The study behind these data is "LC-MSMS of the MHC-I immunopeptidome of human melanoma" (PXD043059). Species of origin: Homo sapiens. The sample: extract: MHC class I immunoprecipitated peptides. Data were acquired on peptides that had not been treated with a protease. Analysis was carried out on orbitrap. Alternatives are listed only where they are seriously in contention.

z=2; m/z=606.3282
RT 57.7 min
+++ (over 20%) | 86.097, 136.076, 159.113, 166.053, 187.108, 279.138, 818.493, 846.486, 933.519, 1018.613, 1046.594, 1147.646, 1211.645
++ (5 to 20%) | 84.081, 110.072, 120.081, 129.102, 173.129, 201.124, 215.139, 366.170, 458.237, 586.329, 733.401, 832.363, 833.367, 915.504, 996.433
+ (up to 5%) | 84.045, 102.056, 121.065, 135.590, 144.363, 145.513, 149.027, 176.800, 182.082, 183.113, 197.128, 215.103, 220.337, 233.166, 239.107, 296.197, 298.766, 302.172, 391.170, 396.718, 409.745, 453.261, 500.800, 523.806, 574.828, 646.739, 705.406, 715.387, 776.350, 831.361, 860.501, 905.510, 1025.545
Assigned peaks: 84.081 is immonium K-NH3 | 86.097 is immonium L/I | 102.056 is y1-CH4SO | 120.081 is immonium F | 159.113 is a2 | 166.053 is y1 | 173.129 is IS-CO internal | 183.113 is IS-H2O internal | 187.108 is b2 | 201.124 is IS internal | 215.103 is VD internal | 215.139 is y2-CH4SO | 279.138 is y2 | 302.172 is y3-CH4SO | 366.170 is y3 | 458.237 is b4 | 523.806 is b9²⁺ | 586.329 is b5 | 705.406 is a6 | 715.387 is b6-H2O | 733.401 is b6 | 818.493 is a7 | 846.486 is b7 | 915.504 is b8-H2O | 933.519 is b8 | 1018.613 is a9 | 1025.545 is y8 | 1046.594 is b9 | 1211.645 is precursor
Assignment: SVDRKFISLM(ox)
Match probability: 0.99
Other candidates: nothing close
Modified residues: oxidation on M10
Elemental formula: C53H90N14O16S
Monoisotopic mass: 1210.6380 Da
Precursor error: +3.2 ppm
Taxon: Homo sapiens
Precursor neutral mass: 1210.642 Da